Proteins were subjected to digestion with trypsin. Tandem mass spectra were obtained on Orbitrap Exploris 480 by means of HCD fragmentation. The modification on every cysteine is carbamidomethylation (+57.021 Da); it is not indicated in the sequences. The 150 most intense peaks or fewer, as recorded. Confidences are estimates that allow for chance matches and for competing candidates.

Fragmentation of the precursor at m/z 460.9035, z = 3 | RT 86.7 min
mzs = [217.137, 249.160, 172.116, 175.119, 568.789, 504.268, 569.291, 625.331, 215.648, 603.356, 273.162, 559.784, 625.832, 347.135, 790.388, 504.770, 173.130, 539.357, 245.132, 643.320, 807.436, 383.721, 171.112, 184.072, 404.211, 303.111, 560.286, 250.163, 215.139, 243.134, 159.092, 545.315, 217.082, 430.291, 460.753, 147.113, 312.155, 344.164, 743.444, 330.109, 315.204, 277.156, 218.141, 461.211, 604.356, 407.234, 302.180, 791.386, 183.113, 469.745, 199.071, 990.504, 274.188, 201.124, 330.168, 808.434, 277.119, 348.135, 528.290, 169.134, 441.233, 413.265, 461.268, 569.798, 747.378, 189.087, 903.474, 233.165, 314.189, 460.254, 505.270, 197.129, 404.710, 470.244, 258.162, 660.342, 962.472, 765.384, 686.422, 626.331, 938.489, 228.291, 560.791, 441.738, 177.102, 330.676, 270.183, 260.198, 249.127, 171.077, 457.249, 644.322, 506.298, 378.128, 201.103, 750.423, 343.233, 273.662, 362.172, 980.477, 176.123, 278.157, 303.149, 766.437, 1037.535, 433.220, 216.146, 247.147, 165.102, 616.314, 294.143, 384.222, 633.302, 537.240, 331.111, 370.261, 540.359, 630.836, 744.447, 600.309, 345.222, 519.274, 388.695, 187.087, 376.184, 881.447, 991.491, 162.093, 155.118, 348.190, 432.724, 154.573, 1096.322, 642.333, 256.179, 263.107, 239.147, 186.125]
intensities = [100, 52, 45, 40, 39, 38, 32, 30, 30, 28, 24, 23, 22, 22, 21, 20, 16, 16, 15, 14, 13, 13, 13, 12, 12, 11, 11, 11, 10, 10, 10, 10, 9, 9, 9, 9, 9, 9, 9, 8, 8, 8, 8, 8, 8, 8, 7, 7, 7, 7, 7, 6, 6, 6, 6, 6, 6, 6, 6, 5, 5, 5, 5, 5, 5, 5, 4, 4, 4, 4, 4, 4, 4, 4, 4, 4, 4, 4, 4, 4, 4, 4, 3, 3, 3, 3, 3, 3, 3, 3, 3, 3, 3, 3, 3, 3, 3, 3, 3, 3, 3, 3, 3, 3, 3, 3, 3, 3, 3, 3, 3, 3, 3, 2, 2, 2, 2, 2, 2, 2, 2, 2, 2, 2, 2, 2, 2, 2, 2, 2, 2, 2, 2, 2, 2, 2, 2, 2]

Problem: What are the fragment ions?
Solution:
ion	m/z
y1	175.119
y3	430.291
y3++	215.648
y4	545.315
y4++	273.162
y5	660.342
y5++	330.676
y6++	404.211
y8++	504.268
y9++	568.789
y10++	625.331
b2	245.132
y3-NH3	413.265
y4-NH3	528.290
y5-H2O	642.333
y5-NH3	643.320
y6-NH3	790.388
y7-NH3	903.474
y8-NH3	990.504
y9-H2O++	559.784
a2	217.137
int. SL-CO	173.130
int. SL-H2O	183.113
int. ES-CO	189.087
int. ES-H2O	199.071
int. SL	201.124
int. LE-CO	215.139
int. ES	217.082
int. LE	243.134
int. VR	256.179
int. LES-H2O	312.155
int. LES	330.168
int. SLF	348.190
int. FDD	378.128
y1 isotope	176.123
a2 isotope	218.141
y4++ isotope	273.662
y6++ isotope	404.710
y8++ isotope	504.770
y8++ 2nd isotope	505.270
y9-H2O++ isotope	560.286
y9-H2O++ 2nd isotope	560.791
y9++ isotope	569.291
y9++ 2nd isotope	569.798
y10++ isotope	625.832
y10++ 2nd isotope	626.331
y5-NH3 isotope	644.322
y6-NH3 isotope	791.386

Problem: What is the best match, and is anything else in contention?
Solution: MLESLFDDVRR
Probability correct: 99%
Competing matches: n/a

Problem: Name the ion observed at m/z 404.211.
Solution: At m/z 404.211 the ion is y6++, which denotes the last 6 residues (FDDVRR), charge 2+.